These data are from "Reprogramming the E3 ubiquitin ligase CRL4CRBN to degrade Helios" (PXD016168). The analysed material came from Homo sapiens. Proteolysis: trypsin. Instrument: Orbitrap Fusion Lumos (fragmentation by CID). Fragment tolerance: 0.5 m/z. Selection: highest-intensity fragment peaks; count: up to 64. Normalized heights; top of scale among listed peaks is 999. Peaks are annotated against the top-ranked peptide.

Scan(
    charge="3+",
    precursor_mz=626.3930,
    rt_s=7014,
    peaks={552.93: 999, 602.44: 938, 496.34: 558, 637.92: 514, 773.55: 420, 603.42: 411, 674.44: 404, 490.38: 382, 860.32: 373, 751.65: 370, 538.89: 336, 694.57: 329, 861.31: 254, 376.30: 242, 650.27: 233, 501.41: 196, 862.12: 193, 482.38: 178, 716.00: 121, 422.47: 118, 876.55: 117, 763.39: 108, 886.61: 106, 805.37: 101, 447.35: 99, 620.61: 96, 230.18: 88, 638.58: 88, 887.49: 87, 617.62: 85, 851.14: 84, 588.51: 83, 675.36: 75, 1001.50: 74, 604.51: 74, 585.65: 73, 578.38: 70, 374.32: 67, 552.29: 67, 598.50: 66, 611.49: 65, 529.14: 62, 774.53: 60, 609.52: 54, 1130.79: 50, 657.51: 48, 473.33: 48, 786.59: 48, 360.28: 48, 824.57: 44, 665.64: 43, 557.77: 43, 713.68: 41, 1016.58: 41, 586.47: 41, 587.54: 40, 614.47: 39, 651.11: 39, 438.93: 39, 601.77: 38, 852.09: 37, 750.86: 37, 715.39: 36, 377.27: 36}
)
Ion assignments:
376.30,y1+
490.38,y2+
603.42,y3+
674.44,y4+
773.55,y5+
886.61,y6+
1130.79,y8+
374.32,b2++
496.34,b4++
552.93,b5++
602.44,b6++
637.92,b7++
694.57,b8++
751.65,b9++
473.33,y2-NH3+
657.51,y4-NH3+
620.61,p-H2O+++
377.27,y1+ isotope
604.51,y3+ isotope
675.36,y4+ isotope
774.53,y5+ isotope
Rank 1: [TMT6plex]-K[TMT6plex]C[Carbamidomethyl]PFIVALNK[TMT6plex]
Confidence: near certain, 99%
PTMs: a TMT 6/10/11-plex tag on the N-terminus, a TMT 6/10/11-plex tag on K1, carbamidomethylation on C2 and a TMT 6/10/11-plex tag on K10; Chemical formula: C79[13C]12H152N17[15N]3O19S; Calculated mass: 1876.1577 Da; Bond coverage: 7 of 9; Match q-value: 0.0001; Source protein: Eukaryotic translation initiation factor 5B (EIF5B, O60841); Position in protein: 748-757; Taxon: Homo sapiens; Measured neutral mass: 1876.157 Da; Residues whose order the peaks leave open: K1-C2, P3-F4